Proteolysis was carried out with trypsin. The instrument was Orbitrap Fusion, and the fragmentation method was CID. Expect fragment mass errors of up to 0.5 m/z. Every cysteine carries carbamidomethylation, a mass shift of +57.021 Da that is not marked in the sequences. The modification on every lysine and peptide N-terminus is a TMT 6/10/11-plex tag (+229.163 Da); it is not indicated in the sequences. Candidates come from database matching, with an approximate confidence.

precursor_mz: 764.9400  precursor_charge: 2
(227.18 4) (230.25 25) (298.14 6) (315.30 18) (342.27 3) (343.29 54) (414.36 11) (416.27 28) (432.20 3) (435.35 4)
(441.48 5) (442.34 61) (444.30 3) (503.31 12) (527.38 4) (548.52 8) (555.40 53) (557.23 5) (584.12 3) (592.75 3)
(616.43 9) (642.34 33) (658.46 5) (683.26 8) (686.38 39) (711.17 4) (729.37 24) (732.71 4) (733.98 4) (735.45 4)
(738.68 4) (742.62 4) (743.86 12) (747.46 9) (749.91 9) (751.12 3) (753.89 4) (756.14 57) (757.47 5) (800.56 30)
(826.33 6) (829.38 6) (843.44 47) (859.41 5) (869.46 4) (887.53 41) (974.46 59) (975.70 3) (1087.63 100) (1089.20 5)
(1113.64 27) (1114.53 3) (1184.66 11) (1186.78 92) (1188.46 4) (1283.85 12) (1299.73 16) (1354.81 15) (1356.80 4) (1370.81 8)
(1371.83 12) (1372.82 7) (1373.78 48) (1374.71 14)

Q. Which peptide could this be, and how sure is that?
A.
#1 LVLMNSPEAVAR: 99%

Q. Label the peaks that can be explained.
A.
  315.30 a1
  343.29 b1
  414.36 a2
  416.27 y4
  442.34 b2
  555.40 b3
  642.34 y6
  658.46 a4
  686.38 b4
  729.37 y7
  756.14 precursor-H2O(2+)
  800.56 b5
  826.33 y8-NH3
  843.44 y8
  869.46 b6-H2O
  887.53 b6
  974.46 y9
  1087.63 y10
  1113.64 b8
  1114.53 b8 iso1
  1184.66 b9
  1186.78 y11
  1283.85 b10
  1354.81 b11